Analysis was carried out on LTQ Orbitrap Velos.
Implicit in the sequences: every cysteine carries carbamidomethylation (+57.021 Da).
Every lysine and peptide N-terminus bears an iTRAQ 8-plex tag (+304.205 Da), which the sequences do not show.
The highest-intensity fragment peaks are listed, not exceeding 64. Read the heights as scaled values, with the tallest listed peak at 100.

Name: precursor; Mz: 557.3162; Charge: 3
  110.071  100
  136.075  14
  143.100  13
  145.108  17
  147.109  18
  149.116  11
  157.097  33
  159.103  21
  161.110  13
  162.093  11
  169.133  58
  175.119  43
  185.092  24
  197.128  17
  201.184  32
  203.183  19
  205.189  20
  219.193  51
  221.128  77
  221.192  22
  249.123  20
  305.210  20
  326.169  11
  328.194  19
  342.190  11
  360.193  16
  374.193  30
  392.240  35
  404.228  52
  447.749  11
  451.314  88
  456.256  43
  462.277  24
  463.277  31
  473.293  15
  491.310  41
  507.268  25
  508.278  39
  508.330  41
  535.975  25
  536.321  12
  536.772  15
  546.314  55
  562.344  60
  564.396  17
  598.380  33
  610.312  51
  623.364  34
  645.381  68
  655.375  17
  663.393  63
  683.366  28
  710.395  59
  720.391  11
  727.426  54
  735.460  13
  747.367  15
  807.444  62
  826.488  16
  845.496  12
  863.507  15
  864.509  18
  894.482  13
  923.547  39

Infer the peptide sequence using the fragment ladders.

The precursor ion at m/z 557.3162 carries charge 3+, so its neutral mass is 1668.927 Da.

y ladder (C-terminus first), start = water + proton (19.018):
y1 451.314: +432.296 = K(+304.21)
y2 508.330: +57.016 = G
y3 623.364: +115.034 = D
y4 710.395: +87.031 = S
y5 807.444: +97.049 = P
y6 894.482: +87.038 = S
From the final y ion to the whole peptide (MH+): 775.45 = a stretch that the mass alone does not identify

b-ion series, N-terminus onward, starting at 1.007 (a proton):
b1 392.240: +391.233 = S with the terminal +304.21
b2 491.310: +99.070 = V
b3 562.344: +71.034 = A
b4 663.393: +101.049 = T
b6 863.507: +200.114 = tentatively L/I + S, or T + V, order unknown

From b 663.393, y 894.482 and the neutral mass: 113.07 = L/I

The peptide in the match is SVATISPSDGK, at 1668.951 Da by calculation. These steps cannot tell L from I.

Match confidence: highly likely, 90%
Fragment matches: 451.314 [y1] | 508.330 [y2] | 623.364 [y3] | 710.395 [y4] | 807.444 [y5] | 404.228 [y5(2+)] | 894.482 [y6] | 447.749 [y6(2+)] | 392.240 [b1] | 491.310 [b2] | 562.344 [b3] | 663.393 [b4] | 863.507 [b6] | 473.293 [b2-H2O] | 645.381 [b4-H2O] | 845.496 [b6-H2O] | 305.210 [intact tag]